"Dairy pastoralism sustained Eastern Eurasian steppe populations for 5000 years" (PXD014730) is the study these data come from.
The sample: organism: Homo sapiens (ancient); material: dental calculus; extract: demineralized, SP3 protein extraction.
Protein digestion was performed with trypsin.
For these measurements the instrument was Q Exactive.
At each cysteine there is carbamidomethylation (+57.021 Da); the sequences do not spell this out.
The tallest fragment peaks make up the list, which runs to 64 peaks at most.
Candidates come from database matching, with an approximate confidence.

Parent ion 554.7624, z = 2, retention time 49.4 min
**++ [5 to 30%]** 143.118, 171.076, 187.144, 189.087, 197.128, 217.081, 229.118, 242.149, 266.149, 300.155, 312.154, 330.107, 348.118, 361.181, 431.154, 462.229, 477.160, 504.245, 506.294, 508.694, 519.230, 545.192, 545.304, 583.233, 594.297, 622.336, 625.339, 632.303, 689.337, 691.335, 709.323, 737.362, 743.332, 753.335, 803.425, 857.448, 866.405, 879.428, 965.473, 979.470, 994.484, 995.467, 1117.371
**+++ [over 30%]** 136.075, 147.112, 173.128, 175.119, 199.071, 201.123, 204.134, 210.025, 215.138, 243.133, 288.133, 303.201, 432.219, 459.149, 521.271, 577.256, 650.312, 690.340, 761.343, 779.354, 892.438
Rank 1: ESLEEW(+31.99)VGK
Confidence in the match: probable
Modified residues: dioxidation on W6
Chemical formula: C48H73N11O19
Calculated mass: 1107.5084 Da
Share of listed intensity explained: 37%
Order taken from the database: none
Fragment matches:
  147.112 y1
  189.087 a2
  199.071 b2-H2O
  204.134 y2
  217.081 b2
  303.201 y3
  312.154 b3-H2O
  459.149 int. EEW(+31.99)-H2O
  477.160 int. EEW(+31.99)
  504.245 y4-NH3
  521.271 y4
  632.303 y5-H2O
  650.312 y5
  761.343 y6-H2O
  779.354 y6
  892.438 y7
  979.470 y8